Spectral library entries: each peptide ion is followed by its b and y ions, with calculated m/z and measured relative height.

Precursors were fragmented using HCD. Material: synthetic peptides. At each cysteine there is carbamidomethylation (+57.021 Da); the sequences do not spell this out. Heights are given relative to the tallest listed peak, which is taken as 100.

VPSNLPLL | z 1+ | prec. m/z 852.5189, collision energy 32
* 511.287 [100] = b5
* 398.203 [63] = b4
* 342.239 [54] = y3
* 197.128 [11] = b2
* 455.323 [11] = y4
* 721.424 [11] = b7
* 753.451 [11] = y7
* 245.186 [7] = y2
* 608.340 [7] = b6
* 284.160 [4] = b3

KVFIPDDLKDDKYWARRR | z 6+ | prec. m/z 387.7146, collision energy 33
* 175.119 [100] = y1
* 375.239 [47] = b3
* 633.329 [27] = y9^2
* 454.254 [21] = y6^2
* 518.302 [21] = y7^2
* 575.815 [15] = y8^2
* 579.632 [14] = y13^3
* 697.376 [12] = y10^2
* 372.722 [11] = y5^2
* 384.212 [11] = y8^3
* 502.948 [11] = y11^3
* 465.253 [9] = y10^3
* 228.171 [6] = b2
* 541.290 [5] = y12^3
* 303.172 [4] = y6^3
* 422.555 [4] = y9^3
* 472.257 [4] = b12^3
* 612.317 [4] = b15^3
* 279.683 [2] = y4^2
* 345.870 [2] = y7^3
* 753.918 [2] = y11^2
* 331.220 [1] = y2
* 586.322 [1] = b10^2

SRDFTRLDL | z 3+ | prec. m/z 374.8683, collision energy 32
* 496.251 [100] = b8^2
* 382.196 [51] = b6^2
* 359.167 [43] = b3
* 132.102 [36] = y1
* 244.140 [21] = b2
* 617.362 [16] = y5
* 506.236 [15] = b4
* 516.314 [13] = y4
* 247.129 [9] = y2
* 607.283 [9] = b5
* 438.738 [5] = b7^2

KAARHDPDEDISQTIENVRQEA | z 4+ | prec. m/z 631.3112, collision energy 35
* 568.260 [100] = b10^2
* 845.411 [70] = y7
* 624.802 [53] = b11^2
* 716.369 [43] = y6
* 668.318 [36] = b12^2
* 732.347 [30] = b13^2
* 503.257 [25] = y4
* 679.363 [25] = b6
* 782.871 [23] = b14^2
* 340.185 [16] = b6^2
* 602.326 [14] = y5
* 958.495 [12] = y8
* 446.225 [10] = b8^2
* 510.746 [7] = b9^2
* 1059.543 [7] = y9
* 379.176 [4] = b10^3
* 522.250 [4] = b14^3
* 891.443 [4] = b8
* 1135.513 [4] = b10
* 200.139 [3] = b2
* 427.278 [3] = b4
* 564.336 [3] = b5
* 751.876 [3] = y13^2
* 816.397 [3] = y14^2
* 839.413 [3] = b15^2
* 219.098 [2] = y2
* 445.881 [2] = b12^3
* 903.935 [2] = b16^2
* 347.156 [1] = y3
* 479.751 [1] = y8^2
* 776.416 [1] = b7

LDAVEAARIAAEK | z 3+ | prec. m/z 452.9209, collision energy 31
* 622.336 [100] = y12^2
* 564.822 [79] = y11^2
* 147.113 [41] = y1
* 229.118 [40] = b2
* 529.304 [40] = y10^2
* 479.769 [38] = y9^2
* 958.532 [20] = y9
* 300.155 [16] = b3
* 829.489 [14] = y8
* 415.248 [10] = y8^2
* 276.155 [9] = y2
* 758.452 [7] = y7
* 347.193 [6] = y3
* 531.314 [4] = y5
* 1057.600 [4] = y10
* 418.230 [3] = y4
* 541.304 [3] = b11^2

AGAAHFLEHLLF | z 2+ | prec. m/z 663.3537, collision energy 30
* 467.730 [100] = b9^2
* 524.272 [58] = b10^2
* 934.453 [19] = b9
* 580.814 [17] = b11^2
* 797.394 [15] = b8
* 279.170 [8] = y2
* 166.086 [6] = y1
* 408.199 [6] = b5
* 1047.537 [5] = b10
* 200.103 [4] = b3
* 555.267 [4] = b6
* 528.287 [3] = y8^2
* 668.352 [3] = b7
* 918.508 [3] = y7
* 271.140 [2] = b4
* 529.313 [2] = y4
* 563.806 [1] = y9^2

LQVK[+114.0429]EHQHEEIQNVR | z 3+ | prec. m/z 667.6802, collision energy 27
* 880.445 [100] = y13^2
* 830.911 [41] = y12^2
* 242.150 [29] = b2
* 645.321 [11] = y10^2
* 709.842 [10] = y11^2
* 887.458 [10] = y7
* 758.416 [9] = y6
* 944.475 [9] = y14^2
* 512.762 [6] = y8^2
* 1024.517 [6] = y8
* 622.313 [5] = b9^2
* 516.289 [4] = y4
* 629.373 [4] = y5
* 175.119 [3] = y1
* 341.218 [3] = b3
* 557.791 [3] = b8^2
* 686.834 [3] = b10^2
* 1152.576 [3] = y9
* 576.791 [2] = y9^2
* 807.405 [2] = b12^2
* 849.458 [2] = b6
* 977.516 [2] = b7
* 388.230 [1] = y3
* 712.399 [1] = b5
* 743.376 [1] = b11^2
* 864.427 [1] = b13^2
* 1289.635 [1] = y10

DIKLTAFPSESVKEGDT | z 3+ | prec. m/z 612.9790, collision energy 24
* 524.743 [100] = y10^2
* 789.451 [53] = b7
* 120.066 [25] = y1
* 735.352 [24] = y7
* 859.436 [21] = b16^2
* 642.382 [20] = b6
* 951.427 [14] = y9
* 864.395 [13] = y8
* 1048.479 [11] = y10
* 549.251 [10] = y5
* 595.309 [7] = b11^2
* 648.320 [7] = y6
* 443.755 [6] = b8^2
* 598.278 [5] = y11^2
* 804.909 [5] = y15^2
* 487.271 [4] = b9^2
* 229.118 [3] = b2
* 801.922 [3] = b15^2
* 973.535 [3] = b9
* 235.092 [2] = y2
* 368.180 [2] = y7^2
* 395.229 [2] = b7^2
* 421.157 [2] = y4
* 470.297 [2] = b4
* 571.345 [2] = b5

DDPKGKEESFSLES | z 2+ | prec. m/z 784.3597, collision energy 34
* 669.333 [100] = y12^2
* 231.061 [64] = b2
* 235.092 [33] = y2
* 610.775 [31] = b11^2
* 106.050 [26] = y1
* 328.114 [21] = b3
* 348.177 [18] = y3
* 667.317 [18] = b12^2
* 513.230 [15] = b5
* 567.259 [15] = b10^2
* 899.411 [15] = b8
* 986.443 [15] = b9
* 1112.511 [15] = y10
* 493.725 [13] = b9^2
* 528.248 [13] = y9^2
* 731.838 [13] = b13^2
* 770.368 [13] = b7
* 1220.543 [13] = b11
* 641.325 [10] = b6
* 1133.511 [10] = b10
* 456.209 [8] = b4
* 450.209 [5] = b8^2
* 620.806 [5] = y11^2
* 1055.489 [5] = y9
* 1240.606 [5] = y11
* 1333.627 [5] = b12
* 582.277 [3] = y5